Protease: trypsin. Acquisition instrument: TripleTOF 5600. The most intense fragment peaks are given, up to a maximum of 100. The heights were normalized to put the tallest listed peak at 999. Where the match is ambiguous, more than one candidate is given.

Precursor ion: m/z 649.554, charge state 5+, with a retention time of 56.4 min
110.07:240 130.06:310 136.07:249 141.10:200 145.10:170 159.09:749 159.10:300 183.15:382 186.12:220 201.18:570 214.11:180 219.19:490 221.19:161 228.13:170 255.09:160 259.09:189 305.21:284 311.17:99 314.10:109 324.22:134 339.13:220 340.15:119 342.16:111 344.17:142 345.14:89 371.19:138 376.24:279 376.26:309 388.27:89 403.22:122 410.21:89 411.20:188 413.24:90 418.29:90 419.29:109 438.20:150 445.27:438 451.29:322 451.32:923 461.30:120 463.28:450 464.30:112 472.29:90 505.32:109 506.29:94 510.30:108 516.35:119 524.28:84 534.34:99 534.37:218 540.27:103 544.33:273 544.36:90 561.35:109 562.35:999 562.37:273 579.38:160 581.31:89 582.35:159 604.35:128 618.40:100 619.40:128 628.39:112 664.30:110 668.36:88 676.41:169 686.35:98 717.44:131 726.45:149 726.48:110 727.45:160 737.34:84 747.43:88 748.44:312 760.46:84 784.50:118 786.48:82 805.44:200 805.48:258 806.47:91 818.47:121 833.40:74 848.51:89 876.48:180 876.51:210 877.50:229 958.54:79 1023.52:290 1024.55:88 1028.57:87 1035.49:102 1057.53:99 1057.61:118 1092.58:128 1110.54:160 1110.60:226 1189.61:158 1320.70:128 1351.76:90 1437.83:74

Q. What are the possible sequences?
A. (itraq8)-ASVWGAM(ox)SPIIQEVALNVDSEFQK(itraq8) (0.99)

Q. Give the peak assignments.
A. 371.19: int(IQE); 376.26: b1; 413.24: int(EVAL); 445.27: b2-18; 451.32: y1; 463.28: b2; 544.33: b3-18; 562.35: b3; 579.38: y2; 726.45: y3; 748.44: b4; 805.44: b5; 876.48: b6; 1023.52: b7; 1057.53: y6; 1110.54: b8; 1189.61: b9-18; 1320.70: b10

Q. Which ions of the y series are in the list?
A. y1, y2, y3 and y6.